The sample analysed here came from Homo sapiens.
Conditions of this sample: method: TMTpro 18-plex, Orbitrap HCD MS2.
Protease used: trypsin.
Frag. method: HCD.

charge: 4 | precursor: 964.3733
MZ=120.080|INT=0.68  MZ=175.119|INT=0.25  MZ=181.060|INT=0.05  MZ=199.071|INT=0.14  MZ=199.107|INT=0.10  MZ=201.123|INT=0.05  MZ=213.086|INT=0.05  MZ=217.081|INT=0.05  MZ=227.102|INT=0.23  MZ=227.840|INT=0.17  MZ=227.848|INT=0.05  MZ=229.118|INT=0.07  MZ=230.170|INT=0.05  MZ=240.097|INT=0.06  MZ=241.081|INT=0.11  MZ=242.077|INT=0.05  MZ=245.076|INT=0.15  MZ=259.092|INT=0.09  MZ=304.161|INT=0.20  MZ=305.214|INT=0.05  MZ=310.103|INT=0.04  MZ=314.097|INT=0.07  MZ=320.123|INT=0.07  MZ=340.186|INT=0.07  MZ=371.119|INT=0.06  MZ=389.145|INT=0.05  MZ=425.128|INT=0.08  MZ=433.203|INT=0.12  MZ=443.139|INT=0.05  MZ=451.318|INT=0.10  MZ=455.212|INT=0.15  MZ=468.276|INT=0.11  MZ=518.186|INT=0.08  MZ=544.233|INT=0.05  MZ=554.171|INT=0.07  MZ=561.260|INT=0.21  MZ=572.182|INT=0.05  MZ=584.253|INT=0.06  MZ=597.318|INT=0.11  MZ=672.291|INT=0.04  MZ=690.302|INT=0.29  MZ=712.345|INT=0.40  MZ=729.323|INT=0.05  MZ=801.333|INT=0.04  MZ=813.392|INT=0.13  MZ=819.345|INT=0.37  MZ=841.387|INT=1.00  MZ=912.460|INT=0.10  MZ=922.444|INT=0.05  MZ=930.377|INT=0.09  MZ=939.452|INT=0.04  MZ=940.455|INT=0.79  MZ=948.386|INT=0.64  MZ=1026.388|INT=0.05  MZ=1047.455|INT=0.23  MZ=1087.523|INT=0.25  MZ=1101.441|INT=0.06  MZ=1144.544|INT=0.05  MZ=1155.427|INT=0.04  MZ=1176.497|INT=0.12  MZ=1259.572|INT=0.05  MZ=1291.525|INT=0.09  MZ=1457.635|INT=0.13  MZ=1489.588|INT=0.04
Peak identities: 120.080 is imm. F | 175.119 is y1 | 199.107 is int(EP-CO) | 201.123 is int(EV-CO) | 217.081 is int(ED-CO) | 227.102 is int(EP) | 229.118 is int(EV) | 241.081 is int(EE-H2O) | 245.076 is int(ED) | 259.092 is int(EE) | 304.161 is y2 | 305.214 is tag ion | 320.123 is int(FGD) | 340.186 is int(PEL) | 433.203 is y3 | 455.212 is int(PELD) | 468.276 is b1 | 544.233 is y4-NH3 | 561.260 is y4 | 584.253 is int(PELDE) | 597.318 is b2 | 672.291 is y5-H2O | 690.302 is y5 | 712.345 is b3 | 801.333 is y6-H2O | 813.392 is a4 | 819.345 is y6 | 841.387 is b4 | 912.460 is a5 | 922.444 is b5-H2O | 930.377 is y7-H2O | 940.455 is b5 | 948.386 is y7 | 1047.455 is y8 | 1087.523 is b6 | 1101.441 is y18-H3PO4^2 | 1144.544 is b7 | 1176.497 is y9 | 1259.572 is b8 | 1291.525 is y10 | 1457.635 is b10-H3PO4 | 1489.588 is y12-H3PO4
Proposed peptide: [+304.2071]-YEDEVFGDS[+79.9663]EPELDEES[+79.9663]EDEVEEEQEER, 0.99
Mods: a TMTpro tag on the N-terminus, phosphorylation on S9 and phosphorylation on S17
Elemental formula: C147[13C]7H227N33[15N]2O76P2
Calculated monoisotopic mass: 3853.4625 Da
Share of listed intensity explained: 84%
Cleavages seen: 18 of 27
Protein: Ras GTPase-activating protein-binding protein 2 (G3BP2, Q9UN86)
Position in protein: 133-160
Observed mass: 3853.464 Da